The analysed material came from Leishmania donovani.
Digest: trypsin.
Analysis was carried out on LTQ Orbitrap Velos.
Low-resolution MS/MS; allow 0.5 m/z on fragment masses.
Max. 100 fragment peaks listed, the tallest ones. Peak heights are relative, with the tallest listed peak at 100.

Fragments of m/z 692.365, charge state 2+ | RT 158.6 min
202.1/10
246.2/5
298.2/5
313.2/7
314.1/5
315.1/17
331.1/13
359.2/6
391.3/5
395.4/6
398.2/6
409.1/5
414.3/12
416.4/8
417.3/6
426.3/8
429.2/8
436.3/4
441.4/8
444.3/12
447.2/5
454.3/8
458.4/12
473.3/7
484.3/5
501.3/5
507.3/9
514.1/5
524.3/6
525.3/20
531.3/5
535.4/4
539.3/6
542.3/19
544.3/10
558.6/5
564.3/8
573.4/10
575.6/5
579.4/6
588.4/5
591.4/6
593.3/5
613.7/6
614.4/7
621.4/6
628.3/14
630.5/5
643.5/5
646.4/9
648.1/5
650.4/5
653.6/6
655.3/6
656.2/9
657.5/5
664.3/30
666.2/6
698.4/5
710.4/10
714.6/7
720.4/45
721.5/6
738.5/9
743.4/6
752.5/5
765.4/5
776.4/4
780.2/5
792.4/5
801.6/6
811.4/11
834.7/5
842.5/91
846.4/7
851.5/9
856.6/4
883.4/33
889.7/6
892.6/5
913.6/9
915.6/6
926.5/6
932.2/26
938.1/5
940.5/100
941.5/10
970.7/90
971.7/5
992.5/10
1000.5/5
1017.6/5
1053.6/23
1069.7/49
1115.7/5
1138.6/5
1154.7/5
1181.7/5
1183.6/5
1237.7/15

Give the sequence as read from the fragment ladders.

Precursor m/z 692.365, charge 2+, neutral mass 1382.715 Da.

y series from the C-terminal end, starting value H2O + H+ (19.018):
y2 246.2: +227.2 = perhaps A + R, or K/Q + V, or L/I + N (order unknown)
y3 359.2: +113.0 = L/I
y4 458.4: +99.2 = V
y5 573.4: +115.0 = D
y6 720.4: +147.0 = F
y7 883.4: +163.0 = Y
y8 940.5: +57.1 = G
y9 1053.6: +113.1 = L/I
y10 1181.7: +128.1 = K/Q
Last y ion to MH+: 202.0 = perhaps A + M, or D + S, or T + T (order unknown)

b series | from N-terminus | start H+ (1.007):
b ion 331.1: +330.1 = a gap, left open
b ion 444.3: +113.2 = L/I
b ion 501.3: +57.0 = G
b ion 664.3: +163.0 = Y
b ion 811.4: +147.1 = F
b ion 926.5: +115.1 = D
b ion 1138.6: +212.1 = perhaps D + P, or L/I + V (order unknown)
b ion 1237.7: +99.1 = V
Last b ion to MH+ minus water: 128.0 = K/Q

Partial sequence: <202.0>(K/Q)LGYFDVLV(K/Q). L stands for leucine or isoleucine, which have the same mass.

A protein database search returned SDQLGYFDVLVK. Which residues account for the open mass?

Gap 202.0 -> SD (202.059)
Its calculated mass is 1382.708 Da, and the precursor gives 1382.715.

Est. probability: 99%
Ion assignments: {"y2": 246.2, "y3": 359.2, "y4": 458.4, "y5": 573.4, "y6": 720.4, "y7": 883.4, "y8": 940.5, "y9": 1053.6, "y10": 1181.7, "b3": 331.1, "b4": 444.3, "b5": 501.3, "b6": 664.3, "b7": 811.4, "b8": 926.5, "b10": 1138.6, "b11": 1237.7, "y4-17": 441.4, "b3-18": 313.2, "b4-18": 426.3, "b5-17": 484.3, "b6-18": 646.4, "a5": 473.3, "y6+i": 721.5, "y8+i": 941.5}